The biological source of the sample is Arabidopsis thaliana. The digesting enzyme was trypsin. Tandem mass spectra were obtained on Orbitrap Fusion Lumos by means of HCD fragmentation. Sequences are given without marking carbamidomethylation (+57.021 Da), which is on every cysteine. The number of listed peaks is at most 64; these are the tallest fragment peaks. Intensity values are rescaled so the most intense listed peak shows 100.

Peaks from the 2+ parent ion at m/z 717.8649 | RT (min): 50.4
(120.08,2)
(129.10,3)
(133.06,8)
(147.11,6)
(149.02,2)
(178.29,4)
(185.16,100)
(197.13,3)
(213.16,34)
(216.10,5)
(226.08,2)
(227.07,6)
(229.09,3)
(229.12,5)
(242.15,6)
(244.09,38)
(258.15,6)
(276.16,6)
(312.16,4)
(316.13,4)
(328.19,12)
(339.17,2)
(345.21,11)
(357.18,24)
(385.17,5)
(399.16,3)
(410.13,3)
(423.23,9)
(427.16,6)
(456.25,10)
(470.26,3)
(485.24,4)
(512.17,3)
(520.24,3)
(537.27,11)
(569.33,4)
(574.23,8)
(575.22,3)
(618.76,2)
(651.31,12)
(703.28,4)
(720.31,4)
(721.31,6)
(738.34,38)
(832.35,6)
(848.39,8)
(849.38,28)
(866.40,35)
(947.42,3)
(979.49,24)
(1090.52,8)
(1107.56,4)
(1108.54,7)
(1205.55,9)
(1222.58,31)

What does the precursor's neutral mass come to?
(m/z − 1.00728) × 2 = 1433.715 Da.

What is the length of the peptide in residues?
Peptide length = 12 residues.

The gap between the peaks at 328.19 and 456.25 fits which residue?
With a residue mass of 128.06, glutamine (Q) matches the gap of 128.06.

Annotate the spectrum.
147.11 y1 | 276.16 y2 | 423.23 y3 | 537.27 y4 | 651.31 y5 | 738.34 y6 | 866.40 y7 | 979.49 y8 | 1107.56 y9 | 1222.58 y10 | 213.16 b2 | 328.19 b3 | 456.25 b4 | 569.33 b5 | 129.10 y1-H2O | 258.15 y2-H2O | 520.24 y4-NH3 | 721.31 y6-NH3 | 848.39 y7-H2O | 849.38 y7-NH3 | 1090.52 y9-NH3 | 1205.55 y10-NH3 | 185.16 a2 | 216.10 internal-QS | 229.09 internal-NN | 229.12 internal-ID | 242.15 internal-QI | 244.09 internal-DQ | 316.13 internal-SNN | 357.18 internal-IDQ | 470.26 internal-IDQI | 485.24 internal-DQIQ | 120.08 F immonium

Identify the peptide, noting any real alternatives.
VIDQIQSNNFEK
How sure: very strong

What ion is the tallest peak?
At m/z 185.16 the ion is a2, which denotes the first 2 residues (VI), charge 1+, minus CO.

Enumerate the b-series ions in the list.
b2, b3, b4 and b5.

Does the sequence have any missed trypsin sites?
No missed cleavages.